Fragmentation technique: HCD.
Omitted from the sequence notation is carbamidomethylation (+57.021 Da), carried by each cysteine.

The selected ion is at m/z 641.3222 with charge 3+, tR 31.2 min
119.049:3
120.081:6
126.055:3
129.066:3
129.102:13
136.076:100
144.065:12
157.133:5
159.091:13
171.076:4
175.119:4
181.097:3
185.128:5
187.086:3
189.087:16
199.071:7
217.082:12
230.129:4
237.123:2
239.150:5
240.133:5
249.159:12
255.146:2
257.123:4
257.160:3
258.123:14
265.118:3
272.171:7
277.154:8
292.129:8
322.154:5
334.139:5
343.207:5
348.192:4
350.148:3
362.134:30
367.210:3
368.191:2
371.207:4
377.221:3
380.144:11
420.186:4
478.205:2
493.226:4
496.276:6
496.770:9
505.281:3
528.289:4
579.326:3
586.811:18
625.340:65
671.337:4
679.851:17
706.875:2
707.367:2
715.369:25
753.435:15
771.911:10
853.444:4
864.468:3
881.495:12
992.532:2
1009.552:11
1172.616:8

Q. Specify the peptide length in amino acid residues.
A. Length: 16 residues.

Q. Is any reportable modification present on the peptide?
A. Yes. Reportable: acetylation on the N-terminus.

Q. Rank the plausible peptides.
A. (ac)-SSYLAWYQQKPGQAPR
Match confidence: 0.99

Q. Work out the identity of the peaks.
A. 136.076 [immonium Y]; 625.340 [y6]; 362.134 [b3-H2O]; 715.369 [y12^2]; 586.811 [y10^2]; 679.851 [y11^2]; 189.087 [a2]; 753.435 [y7]; 258.123 [AW internal]; 159.091 [immonium W]; 217.082 [b2]; 249.159 [YL-CO internal]; 881.495 [y8]; 380.144 [b3]; 1009.552 [y9]; 771.911 [y13^2]; 496.770 [y9-NH3^2]; 292.129 [YQ internal]; 1172.616 [y10]; 277.154 [YL internal]; 272.171 [y2]; 199.071 [b2-H2O]; 157.133 [LA-CO internal]; 343.207 [y3]; 322.154 [WY-CO internal]; 185.128 [LA internal]; 528.289 [y5]; 853.444 [y14^2]; 257.123 [QQ internal]; 671.337 [y11-NH3^2]; 348.192 [YLA internal]; 230.129 [AW-CO internal]; 420.186 [YQQ internal]; 175.119 [y1]; 371.207 [LAW internal]; 493.226 [b4]; 505.281 [y9^2]; 257.160 [QK internal]; 864.468 [y8-NH3]; 350.148 [WY internal]; 377.221 [y7^2]; 992.532 [y9-NH3]; 478.205 [WYQ internal]; 255.146 [y2-NH3]